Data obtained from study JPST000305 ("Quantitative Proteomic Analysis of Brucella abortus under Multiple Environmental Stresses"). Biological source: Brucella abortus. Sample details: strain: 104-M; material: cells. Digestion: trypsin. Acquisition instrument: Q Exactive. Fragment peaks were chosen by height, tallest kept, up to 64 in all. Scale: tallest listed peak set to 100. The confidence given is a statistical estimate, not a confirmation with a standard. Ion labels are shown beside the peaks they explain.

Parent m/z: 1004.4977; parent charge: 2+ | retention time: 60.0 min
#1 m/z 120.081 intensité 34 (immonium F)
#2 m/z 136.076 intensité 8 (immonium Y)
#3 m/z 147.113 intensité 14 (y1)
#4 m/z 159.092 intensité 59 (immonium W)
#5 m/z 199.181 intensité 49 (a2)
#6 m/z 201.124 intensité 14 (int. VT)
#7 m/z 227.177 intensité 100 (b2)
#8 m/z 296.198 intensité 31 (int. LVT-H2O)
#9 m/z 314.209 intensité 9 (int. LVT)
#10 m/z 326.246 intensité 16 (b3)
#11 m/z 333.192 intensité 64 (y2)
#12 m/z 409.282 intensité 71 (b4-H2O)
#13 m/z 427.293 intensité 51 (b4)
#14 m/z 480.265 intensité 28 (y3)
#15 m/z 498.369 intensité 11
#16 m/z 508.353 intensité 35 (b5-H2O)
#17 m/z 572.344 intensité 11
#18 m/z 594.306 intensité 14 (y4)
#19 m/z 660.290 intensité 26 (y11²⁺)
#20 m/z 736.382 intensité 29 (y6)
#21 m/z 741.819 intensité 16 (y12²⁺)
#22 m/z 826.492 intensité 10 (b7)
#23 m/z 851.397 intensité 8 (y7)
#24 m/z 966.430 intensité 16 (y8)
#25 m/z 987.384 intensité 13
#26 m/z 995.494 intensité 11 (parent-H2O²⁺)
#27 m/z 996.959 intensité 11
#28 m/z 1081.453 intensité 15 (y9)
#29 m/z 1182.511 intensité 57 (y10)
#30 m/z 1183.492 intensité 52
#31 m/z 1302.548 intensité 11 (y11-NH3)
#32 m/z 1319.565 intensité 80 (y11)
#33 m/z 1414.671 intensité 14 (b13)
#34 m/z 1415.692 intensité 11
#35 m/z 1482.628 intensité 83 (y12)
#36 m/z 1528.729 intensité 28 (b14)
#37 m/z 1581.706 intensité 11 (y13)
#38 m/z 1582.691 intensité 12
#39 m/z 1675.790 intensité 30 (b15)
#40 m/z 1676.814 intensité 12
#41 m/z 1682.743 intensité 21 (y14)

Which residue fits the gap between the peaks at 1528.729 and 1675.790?
The difference is 147.061, which corresponds to phenylalanine (F), residue mass 147.068.

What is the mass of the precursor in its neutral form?
2006.981 Da = 2 × (m/z − 1.00728).

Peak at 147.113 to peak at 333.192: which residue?
A residue mass of 186.079, that of tryptophan (W), matches the observed gap of 186.079.

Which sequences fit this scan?
LLVTVYHTDDDAANFWK
Chance of being right: 0.99

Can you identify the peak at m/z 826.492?
The signal at m/z 826.492 is annotated b7: the first 7 residues (LLVTVYH), charge 1+.

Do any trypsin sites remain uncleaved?
None were missed.